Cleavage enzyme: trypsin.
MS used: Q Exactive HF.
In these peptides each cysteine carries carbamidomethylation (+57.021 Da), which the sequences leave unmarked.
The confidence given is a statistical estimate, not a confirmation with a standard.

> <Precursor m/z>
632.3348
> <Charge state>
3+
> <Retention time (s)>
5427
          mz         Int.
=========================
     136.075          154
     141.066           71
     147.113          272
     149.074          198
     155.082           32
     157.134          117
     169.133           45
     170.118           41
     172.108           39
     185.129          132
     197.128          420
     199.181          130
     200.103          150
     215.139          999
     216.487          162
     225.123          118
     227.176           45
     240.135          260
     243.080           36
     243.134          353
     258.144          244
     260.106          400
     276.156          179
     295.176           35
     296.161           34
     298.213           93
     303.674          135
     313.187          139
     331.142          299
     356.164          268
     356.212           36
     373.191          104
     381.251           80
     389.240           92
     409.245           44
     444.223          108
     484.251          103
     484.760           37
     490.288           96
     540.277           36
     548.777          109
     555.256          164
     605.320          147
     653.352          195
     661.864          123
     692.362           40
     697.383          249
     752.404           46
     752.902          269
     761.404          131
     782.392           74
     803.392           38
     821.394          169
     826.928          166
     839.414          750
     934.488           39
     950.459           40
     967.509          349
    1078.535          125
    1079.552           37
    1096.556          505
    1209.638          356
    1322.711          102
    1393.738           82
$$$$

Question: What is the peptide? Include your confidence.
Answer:
1. ELMQALIEKGEYTLEK, 99%

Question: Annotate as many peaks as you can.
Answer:
| m/z | ion |
|---|---|
| 147.113 | y1 |
| 276.156 | y2 |
| 389.240 | y3 |
| 490.288 | y4 |
| 653.352 | y5 |
| 782.392 | y6 |
| 839.414 | y7 |
| 967.509 | y8 |
| 484.251 | y8++ |
| 1096.556 | y9 |
| 548.777 | y9++ |
| 1209.638 | y10 |
| 605.320 | y10++ |
| 1322.711 | y11 |
| 661.864 | y11++ |
| 1393.738 | y12 |
| 697.383 | y12++ |
| 761.404 | y13++ |
| 826.928 | y14++ |
| 243.134 | b2 |
| 258.144 | y2-H2O |
| 821.394 | y7-H2O |
| 1078.535 | y9-H2O |
| 752.404 | y13-H2O++ |
| 752.902 | y13-NH3++ |
| 225.123 | b2-H2O |
| 356.164 | b3-H2O |
| 555.256 | b5-H2O |
| 215.139 | a2 |
| 157.134 | internal AL-CO |
| 172.108 | internal QA-CO |
| 185.129 | internal AL |
| 199.181 | internal LI-CO |
| 200.103 | internal QA |
| 227.176 | internal LI |
| 260.106 | internal MQ |
| 298.213 | internal ALI |
| 313.187 | internal QAL |
| 331.142 | internal MQA |
| 373.191 | internal LMQ |
| 136.075 | Y immonium |

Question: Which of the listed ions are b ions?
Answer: b2.

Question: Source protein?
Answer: Threonine synthase (IGS65_007990, A0AAX1K1Z2), residues 346 to 361.

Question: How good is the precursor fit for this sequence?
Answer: Computed m/z 632.3325, giving +3.6 ppm error.